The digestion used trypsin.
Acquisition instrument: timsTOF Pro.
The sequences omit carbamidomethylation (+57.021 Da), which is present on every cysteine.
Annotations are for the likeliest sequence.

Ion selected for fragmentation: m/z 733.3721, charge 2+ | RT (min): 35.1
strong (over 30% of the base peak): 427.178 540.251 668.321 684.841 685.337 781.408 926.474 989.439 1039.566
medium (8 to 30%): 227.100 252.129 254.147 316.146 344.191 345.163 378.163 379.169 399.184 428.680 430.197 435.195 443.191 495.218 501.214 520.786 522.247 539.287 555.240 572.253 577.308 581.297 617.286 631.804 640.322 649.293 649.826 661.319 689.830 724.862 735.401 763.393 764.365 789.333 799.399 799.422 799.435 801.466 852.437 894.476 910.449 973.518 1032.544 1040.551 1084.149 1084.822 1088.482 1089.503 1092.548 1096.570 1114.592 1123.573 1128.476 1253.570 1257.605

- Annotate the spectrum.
  a4 399.184, b4 427.178, y3 435.195, b5-H2O 522.247, b5 540.251, y4-NH3 555.240, y4 572.253, y10-H2O++ 640.322, b6 668.321, y11++ 684.841, y5 685.337, p-NH3++ 724.862, b7-H2O 763.393, b7-NH3 764.365, b7 781.408, b8 894.476, y7 926.474, y8 1039.566

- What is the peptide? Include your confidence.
  PAEEIQIIHMER
Estimated probability: 99%

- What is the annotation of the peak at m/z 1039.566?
  m/z 1039.566 represents y8, namely the last 8 residues (IQIIHMER), charge 1+.

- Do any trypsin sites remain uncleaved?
  Count: 0.

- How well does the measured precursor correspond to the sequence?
  The mass error is -6.7 ppm, as the calculated m/z is 733.3770.